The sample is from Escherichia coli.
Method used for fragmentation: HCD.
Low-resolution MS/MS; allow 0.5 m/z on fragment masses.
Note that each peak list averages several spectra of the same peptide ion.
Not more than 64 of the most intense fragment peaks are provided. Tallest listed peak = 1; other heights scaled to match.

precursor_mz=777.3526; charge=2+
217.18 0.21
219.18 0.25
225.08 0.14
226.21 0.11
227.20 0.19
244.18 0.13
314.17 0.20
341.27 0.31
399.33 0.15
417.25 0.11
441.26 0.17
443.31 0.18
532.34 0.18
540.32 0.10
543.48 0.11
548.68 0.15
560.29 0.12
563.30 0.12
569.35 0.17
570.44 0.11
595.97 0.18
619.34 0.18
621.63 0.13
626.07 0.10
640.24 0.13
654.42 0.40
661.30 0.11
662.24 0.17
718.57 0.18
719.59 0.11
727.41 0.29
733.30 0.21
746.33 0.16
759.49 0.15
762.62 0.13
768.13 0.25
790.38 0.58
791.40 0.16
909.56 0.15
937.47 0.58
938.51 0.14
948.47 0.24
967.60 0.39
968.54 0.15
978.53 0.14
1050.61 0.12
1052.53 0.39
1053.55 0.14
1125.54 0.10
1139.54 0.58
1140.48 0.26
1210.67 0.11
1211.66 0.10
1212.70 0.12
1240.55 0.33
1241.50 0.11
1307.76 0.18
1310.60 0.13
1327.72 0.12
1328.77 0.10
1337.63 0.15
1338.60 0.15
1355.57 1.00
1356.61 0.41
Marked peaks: y4 = 532.34; y5 +S = 619.34; y6 +N = 733.30; y7 +G = 790.38; y8 +F = 937.47; y9 +D = 1052.53; y10 +S = 1139.54; y11 +T = 1240.55; y12 +D = 1355.57; b3 +VVD = 314.17; y12-NH3 = 1338.60; b7-H2O = 746.33; y7 13C = 791.40; y8 13C = 938.51; y9 13C = 1053.55; y10 13C = 1140.48; y11 13C = 1241.50; y12 13C = 1356.61
Leading candidate: VVDTSDFGNSGNWR, probability 0.99
Modified residues: none
Species: Escherichia coli
Order taken from the database: G11-R14